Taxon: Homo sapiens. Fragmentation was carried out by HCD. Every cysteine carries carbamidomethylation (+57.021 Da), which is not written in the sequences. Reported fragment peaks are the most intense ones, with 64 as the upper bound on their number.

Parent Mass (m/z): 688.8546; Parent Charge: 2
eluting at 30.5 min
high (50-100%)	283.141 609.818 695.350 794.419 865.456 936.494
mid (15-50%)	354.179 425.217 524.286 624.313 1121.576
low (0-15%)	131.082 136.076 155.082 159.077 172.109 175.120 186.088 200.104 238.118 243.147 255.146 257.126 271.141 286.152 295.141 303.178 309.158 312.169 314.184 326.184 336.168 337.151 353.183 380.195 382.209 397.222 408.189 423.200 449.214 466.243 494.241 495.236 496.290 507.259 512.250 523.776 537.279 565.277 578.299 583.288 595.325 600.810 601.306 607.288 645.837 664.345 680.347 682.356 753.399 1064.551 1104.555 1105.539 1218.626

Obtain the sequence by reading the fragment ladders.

Precursor m/z 688.8546, charge 2+, neutral mass 1375.695 Da.

The y ladder begins at 19.018 (water plus a proton) and is read from the C-terminus:
y1 175.120: +156.102 = R
y2 303.178: +128.058 = Q
y3 466.243: +163.065 = Y
y4 537.279: +71.036 = A
y5 624.313: +87.034 = S
y6 695.350: +71.037 = A
y7 794.419: +99.069 = V
y8 865.456: +71.037 = A
y9 936.494: +71.038 = A
y10 1064.551: +128.057 = Q
y11 1121.576: +57.025 = G
y12 1218.626: +97.050 = P
Remaining mass between the last y ion and MH+: 158.08 = a gap that could be A + S, or G + T

Beginning at a proton (1.007), read the b ions from the N-terminus:
b2 159.077: +158.070 = a gap that could be A + S, or G + T
b? 512.250: +353.173 = an unassigned stretch
b? 583.288: +71.038 = A
b? 682.356: +99.068 = V
b? 753.399: +71.043 = A

Result: <158.070>PGQAAVASAYQR, incomplete where a mass is shown.

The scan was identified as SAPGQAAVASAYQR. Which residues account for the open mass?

Gap 158.070 -> SA (158.069)
Calculated mass 1375.684 Da; observed 1375.695 Da.

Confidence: high, 99%
Labelled peaks: 131.082 = a2, 136.076 = Imm-Y, 155.082 = internal-PG, 159.077 = b2, 172.109 = internal-QA-CO, 175.120 = y1, 186.088 = internal-GQ, 200.104 = internal-QA, 238.118 = b3-H2O, 257.126 = internal-GQA, 271.141 = internal-QAA, 283.141 = internal-PGQ, 286.152 = y2-NH3, 295.141 = b4-H2O, 303.178 = y2, 354.179 = internal-APGQ, 423.200 = b5-H2O, 425.217 = internal-PGQAA, 449.214 = y3-NH3, 466.243 = y3, 494.241 = b6-H2O, 512.250 = b6, 523.776 = y10-H2O++, 524.286 = internal-PGQAAV, 537.279 = y4, 565.277 = b7-H2O, 583.288 = b7, 600.810 = y12-H2O++, 601.306 = y12-NH3++, 607.288 = y5-NH3, 609.818 = y12++, 624.313 = y5, 664.345 = b8-H2O, 682.356 = b8, 695.350 = y6, 753.399 = b9, 794.419 = y7, 865.456 = y8, 936.494 = y9, 1064.551 = y10, 1104.555 = y11-NH3, 1121.576 = y11, 1218.626 = y12